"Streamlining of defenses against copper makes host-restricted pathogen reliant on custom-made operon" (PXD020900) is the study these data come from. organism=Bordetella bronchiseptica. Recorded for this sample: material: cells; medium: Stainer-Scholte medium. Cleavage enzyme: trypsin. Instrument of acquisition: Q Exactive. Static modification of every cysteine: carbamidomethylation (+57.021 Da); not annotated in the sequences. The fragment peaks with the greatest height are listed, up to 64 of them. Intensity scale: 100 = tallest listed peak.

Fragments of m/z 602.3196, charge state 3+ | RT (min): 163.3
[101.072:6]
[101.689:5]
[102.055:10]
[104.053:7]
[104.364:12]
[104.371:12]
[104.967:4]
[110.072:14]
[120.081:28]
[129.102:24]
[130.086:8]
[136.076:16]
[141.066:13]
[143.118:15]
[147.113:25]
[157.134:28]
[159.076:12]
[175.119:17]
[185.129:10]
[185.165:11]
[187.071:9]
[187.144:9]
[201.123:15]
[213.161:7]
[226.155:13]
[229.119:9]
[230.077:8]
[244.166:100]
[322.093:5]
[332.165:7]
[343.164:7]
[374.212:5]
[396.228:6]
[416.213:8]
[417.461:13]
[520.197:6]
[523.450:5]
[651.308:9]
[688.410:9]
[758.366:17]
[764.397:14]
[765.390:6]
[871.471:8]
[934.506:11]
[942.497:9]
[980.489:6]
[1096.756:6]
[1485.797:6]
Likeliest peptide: (+27.99)-KHDIEIVAINDLGDPK - toss-up
Matched peaks: [(102.055, "immonium E"), (110.072, "immonium H"), (129.102, "a1"), (130.086, "y1-17"), (147.113, "y1"), (226.155, "y2-18"), (244.166, "y2"), (343.164, "int IND"), (416.213, "y4"), (651.308, "b5"), (758.366, "y7"), (764.397, "b6"), (934.506, "b8"), (942.497, "y9")]